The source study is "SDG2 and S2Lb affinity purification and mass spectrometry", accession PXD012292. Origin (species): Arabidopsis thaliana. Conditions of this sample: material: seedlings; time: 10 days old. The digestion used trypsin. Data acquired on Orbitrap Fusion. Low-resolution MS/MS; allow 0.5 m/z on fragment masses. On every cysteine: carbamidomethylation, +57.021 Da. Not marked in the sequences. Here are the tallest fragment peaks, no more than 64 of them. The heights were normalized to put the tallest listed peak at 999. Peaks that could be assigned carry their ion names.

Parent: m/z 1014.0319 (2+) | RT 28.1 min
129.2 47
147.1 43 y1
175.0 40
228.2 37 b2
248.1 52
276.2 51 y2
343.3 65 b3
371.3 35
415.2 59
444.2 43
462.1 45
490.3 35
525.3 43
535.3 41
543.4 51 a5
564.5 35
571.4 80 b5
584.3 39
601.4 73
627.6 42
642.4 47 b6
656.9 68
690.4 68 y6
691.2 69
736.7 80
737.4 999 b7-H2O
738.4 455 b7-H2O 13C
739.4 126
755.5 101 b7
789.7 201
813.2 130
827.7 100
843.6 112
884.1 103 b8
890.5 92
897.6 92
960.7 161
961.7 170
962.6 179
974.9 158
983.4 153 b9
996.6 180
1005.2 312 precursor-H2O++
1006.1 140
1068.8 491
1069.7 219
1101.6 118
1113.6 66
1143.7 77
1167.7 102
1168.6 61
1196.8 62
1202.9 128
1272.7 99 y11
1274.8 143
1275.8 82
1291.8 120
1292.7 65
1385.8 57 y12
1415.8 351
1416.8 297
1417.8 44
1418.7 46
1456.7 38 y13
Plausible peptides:
- VKDVEALEVEPKPETSEK - 0.99
Modifications: none | Elemental formula: C88H147N21O33 | Calculated mass: 2026.0470 Da | Backbone bonds with an ion: 10 of 17 | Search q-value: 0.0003 | Residues the ladder does not order: V1-K2, V4-E5, E10-K12, P13-S16